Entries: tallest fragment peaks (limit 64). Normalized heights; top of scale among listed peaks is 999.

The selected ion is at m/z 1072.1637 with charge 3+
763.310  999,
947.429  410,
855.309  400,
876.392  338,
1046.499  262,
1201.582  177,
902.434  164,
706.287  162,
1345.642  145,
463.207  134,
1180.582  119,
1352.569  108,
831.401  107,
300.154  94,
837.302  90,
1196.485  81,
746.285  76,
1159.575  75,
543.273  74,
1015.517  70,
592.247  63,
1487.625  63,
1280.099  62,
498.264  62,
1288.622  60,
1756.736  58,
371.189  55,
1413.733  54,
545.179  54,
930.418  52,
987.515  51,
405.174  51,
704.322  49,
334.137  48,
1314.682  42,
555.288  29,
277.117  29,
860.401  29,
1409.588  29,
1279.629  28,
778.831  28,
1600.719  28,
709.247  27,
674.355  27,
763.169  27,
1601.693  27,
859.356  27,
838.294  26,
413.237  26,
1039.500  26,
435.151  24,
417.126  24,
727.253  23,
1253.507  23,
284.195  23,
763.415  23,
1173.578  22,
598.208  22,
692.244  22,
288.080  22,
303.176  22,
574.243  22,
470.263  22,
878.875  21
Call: YFN[Deamidated]GDEQPPFGVGFEAIGEIVALGNEC[Carbamidomethyl]QR
Est. probability: 90%
Formula: C143H208N36O47S | Precursor error: -0.6 ppm | Explained intensity: 74% | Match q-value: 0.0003 | Protein match: 15-oxoprostaglandin 13-reductase (TRIADDRAFT_19171, B3RL05) | Location: 61-89
Peak identities:
277.117 FE internal
284.195 IVA internal
288.080 N[Deamidated]GD internal
300.154 IGE internal
303.176 y2
334.137 GFE internal
371.189 EAIG internal
405.174 GFEA internal
413.237 IGEI internal
435.151 FN[Deamidated]GD internal
463.207 y3
498.264 PPFGV internal
555.288 PPFGVG internal
592.247 y4
598.208 b5
706.287 y5
709.247 b6-H2O
727.253 b6
746.285 y6-NH3
763.310 y6
837.302 b7-H2O
855.309 b7
876.392 y7
947.429 y8
1046.499 y9
1159.575 y10
1180.582 y22²⁺
1196.485 b10
1253.507 b11
1288.622 y11
1345.642 y12
1352.569 b12
1409.588 b13
1756.736 b16

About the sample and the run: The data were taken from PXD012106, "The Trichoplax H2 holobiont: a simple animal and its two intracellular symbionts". The sample derives from Trichoplax sp. H2. The protein sample was treated with trypsin for digestion. For these measurements the instrument was Q Exactive and fragmentation was done by HCD.